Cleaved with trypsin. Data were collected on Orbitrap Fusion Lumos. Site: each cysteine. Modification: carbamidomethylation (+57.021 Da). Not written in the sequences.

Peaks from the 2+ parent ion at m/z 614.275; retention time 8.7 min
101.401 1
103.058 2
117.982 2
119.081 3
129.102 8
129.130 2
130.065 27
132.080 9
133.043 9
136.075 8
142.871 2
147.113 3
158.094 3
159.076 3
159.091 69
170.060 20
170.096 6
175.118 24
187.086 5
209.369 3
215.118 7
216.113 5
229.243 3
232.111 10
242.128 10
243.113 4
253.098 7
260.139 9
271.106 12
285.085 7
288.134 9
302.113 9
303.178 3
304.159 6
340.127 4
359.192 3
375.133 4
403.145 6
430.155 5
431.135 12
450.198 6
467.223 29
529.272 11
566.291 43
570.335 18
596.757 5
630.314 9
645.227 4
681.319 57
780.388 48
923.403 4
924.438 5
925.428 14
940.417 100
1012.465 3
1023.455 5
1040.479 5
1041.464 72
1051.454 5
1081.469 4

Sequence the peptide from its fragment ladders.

The precursor has m/z 614.275 and charge 2+, which gives a neutral mass of 1226.535 Da.

In the y series, reading runs from the C-terminus and begins at water plus a proton (19.018):
y1 175.118: +156.100 = R
y2 304.159: +129.041 = E
y3 467.223: +163.064 = Y
y4 566.291: +99.068 = V
y5 681.319: +115.028 = D
y6 780.388: +99.069 = V
y7 940.417: +160.029 = C(+57.02)
y8 1041.464: +101.047 = T
How far from the last y ion to MH+? 186.08 = W

Peptide matched to the spectrum: WTCVDVYER, computed mass 1226.539 Da.

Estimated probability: 99%
Ion assignments:
* 175.118 = y1
* 304.159 = y2
* 467.223 = y3
* 566.291 = y4
* 681.319 = y5
* 780.388 = y6
* 940.417 = y7
* 1041.464 = y8
* 288.134 = b2
* 158.094 = y1-NH3
* 450.198 = y3-NH3
* 1023.455 = y8-H2O
* 430.155 = b3-H2O
* 260.139 = a2
* 375.133 = int. CVD
* 133.043 = Imm-C(cam)
* 136.075 = Imm-Y
* 159.091 = Imm-W